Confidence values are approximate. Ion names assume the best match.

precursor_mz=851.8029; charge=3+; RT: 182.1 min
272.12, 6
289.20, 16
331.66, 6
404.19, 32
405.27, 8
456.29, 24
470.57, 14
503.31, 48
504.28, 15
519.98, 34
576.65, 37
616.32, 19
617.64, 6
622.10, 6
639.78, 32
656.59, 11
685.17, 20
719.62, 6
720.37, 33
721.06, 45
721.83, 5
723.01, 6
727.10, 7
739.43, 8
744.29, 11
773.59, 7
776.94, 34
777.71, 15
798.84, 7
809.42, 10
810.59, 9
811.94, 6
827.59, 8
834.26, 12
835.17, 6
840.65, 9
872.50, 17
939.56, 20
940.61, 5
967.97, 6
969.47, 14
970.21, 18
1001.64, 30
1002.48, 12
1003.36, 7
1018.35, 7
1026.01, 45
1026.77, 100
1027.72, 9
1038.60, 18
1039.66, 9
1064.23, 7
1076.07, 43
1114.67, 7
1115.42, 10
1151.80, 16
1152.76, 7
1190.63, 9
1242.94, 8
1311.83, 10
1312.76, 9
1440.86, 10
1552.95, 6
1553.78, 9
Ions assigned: y2 +NR = 289.20; y3 +D = 404.19; y4 +V = 503.31; y5 +I = 616.32; y6 +Q = 744.29; y7 +Q = 872.50; y9 +IE = 1114.67; y11^2 +GA = 622.10; b2 +(+229.16)-LL = 456.29; b5 +PSV = 739.43; b7 +AE = 939.56; b8 +V = 1038.60; b8^2 = 519.98; b9 +L = 1151.80; b9^2 = 576.65; b10 +C(+57.02) = 1311.83; b10^2 = 656.59; b11^2 +G = 685.17; b12^2 +A = 720.37; b13 +I = 1552.95; b13^2 = 776.94; b16^2 +EQQ = 969.47; b17^2 +I = 1026.01; b18^2 +V = 1076.07; b20^2 +DN = 1190.63; y2-17 = 272.12; y14-18^2 = 798.84; y3 isotope = 405.27; y4 isotope = 504.28; b7 isotope = 940.61; b8 isotope = 1039.66; b9 isotope = 1152.76; b10 isotope = 1312.76
Leading candidate: (+229.16)-LLPSVAEVLC(+57.02)GAIEQQIVDNR - 0.99
Monoisotopic mass: 2552.3835 Da
Share of listed intensity explained: 58%
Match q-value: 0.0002
Protein: Ral GTPase-activating protein subunit alpha-2 (PAPYR_9581, A0ABQ8UDK9)
Organism: Paratrimastix pyriformis
Neutral mass: 2552.387 Da
Order taken from the database: L1-L2, P3-V5, A6-E7

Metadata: Source species: Paratrimastix pyriformis. Sample conditions: material: cells; tmt channels: differential centrifugation subcellular fractions (LOPIT). The digestion used trypsin. Recorded with CID fragmentation (instrument: Orbitrap Fusion). The fragment scans are low resolution (about ±0.5 m/z).